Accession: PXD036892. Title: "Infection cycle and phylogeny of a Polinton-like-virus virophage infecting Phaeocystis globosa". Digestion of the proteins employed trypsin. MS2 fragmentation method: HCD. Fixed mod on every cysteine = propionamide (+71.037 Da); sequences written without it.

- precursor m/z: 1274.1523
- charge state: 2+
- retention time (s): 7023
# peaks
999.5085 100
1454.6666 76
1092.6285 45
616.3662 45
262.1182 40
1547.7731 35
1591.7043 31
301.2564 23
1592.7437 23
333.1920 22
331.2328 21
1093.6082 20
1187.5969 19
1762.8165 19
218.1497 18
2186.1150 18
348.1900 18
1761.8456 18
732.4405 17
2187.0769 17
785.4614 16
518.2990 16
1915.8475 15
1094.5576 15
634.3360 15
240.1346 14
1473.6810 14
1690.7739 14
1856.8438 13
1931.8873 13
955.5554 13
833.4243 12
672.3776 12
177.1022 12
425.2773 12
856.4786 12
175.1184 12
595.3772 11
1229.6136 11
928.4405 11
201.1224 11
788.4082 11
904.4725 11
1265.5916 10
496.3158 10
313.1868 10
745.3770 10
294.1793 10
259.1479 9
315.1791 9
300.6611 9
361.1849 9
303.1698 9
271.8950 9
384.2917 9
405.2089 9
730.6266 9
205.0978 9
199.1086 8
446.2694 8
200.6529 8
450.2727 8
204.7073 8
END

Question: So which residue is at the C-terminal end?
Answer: K (lysine).

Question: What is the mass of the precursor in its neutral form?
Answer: It comes to 2546.290 Da, via (m/z − 1.00728) × 2.

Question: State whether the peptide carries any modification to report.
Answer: No, there is none to report.

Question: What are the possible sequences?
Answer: GFGVPTLIAVHPENDPTGDGLEIAK (prob. 0.99)

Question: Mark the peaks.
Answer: 177.1022 [a2], 201.1224 [y2-NH3], 205.0978 [b2], 218.1497 [y2], 262.1182 [b3], 331.2328 [y3], 333.1920 [a4], 361.1849 [b4], 425.2773 [internal PTLI], 496.3158 [internal PTLIA], 595.3772 [internal PTLIAV], 672.3776 [b7], 785.4614 [b8], 856.4786 [b9], 955.5554 [b10], 1092.6285 [b11], 1229.6136 [y12], 1547.7731 [b15], 1592.7437 [y15]

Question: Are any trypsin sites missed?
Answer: No.

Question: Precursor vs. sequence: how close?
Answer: That is an error of -4.6 ppm, since the calculated m/z is 1274.1581.

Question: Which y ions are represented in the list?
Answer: y2, y3, y12 and y15.